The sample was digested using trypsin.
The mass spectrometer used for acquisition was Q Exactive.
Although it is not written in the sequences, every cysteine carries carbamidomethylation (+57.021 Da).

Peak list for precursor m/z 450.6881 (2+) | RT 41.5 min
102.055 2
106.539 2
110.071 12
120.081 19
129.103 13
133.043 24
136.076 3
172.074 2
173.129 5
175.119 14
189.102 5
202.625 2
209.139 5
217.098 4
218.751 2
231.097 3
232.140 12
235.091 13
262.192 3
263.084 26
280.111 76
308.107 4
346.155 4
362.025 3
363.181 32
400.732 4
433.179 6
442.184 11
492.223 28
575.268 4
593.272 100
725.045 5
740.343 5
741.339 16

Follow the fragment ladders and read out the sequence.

In neutral form, the 2+ precursor at m/z 450.6881 has a mass of 899.362 Da.

y ladder from the C-terminus, baseline water + proton = 19.018:
y1 175.119: +156.101 = R
y2 232.140: +57.021 = G
y3 363.181: +131.041 = M
y4 492.223: +129.042 = E
y5 593.272: +101.049 = T
y6 740.343: +147.071 = F
Whole peptide (MH+) minus the last y ion: 160.03 = C(+57.02)

The peptide comes out as CFTEMGR, calculated mass 899.363 Da.

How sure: firm, 99%
Assignments: 175.119 y1; 232.140 y2; 363.181 y3; 492.223 y4; 593.272 y5; 740.343 y6; 308.107 b2; 346.155 y3-NH3; 575.268 y5-H2O; 133.043 a1; 280.111 a2; 231.097 int TE; 102.055 immonium E; 120.081 immonium F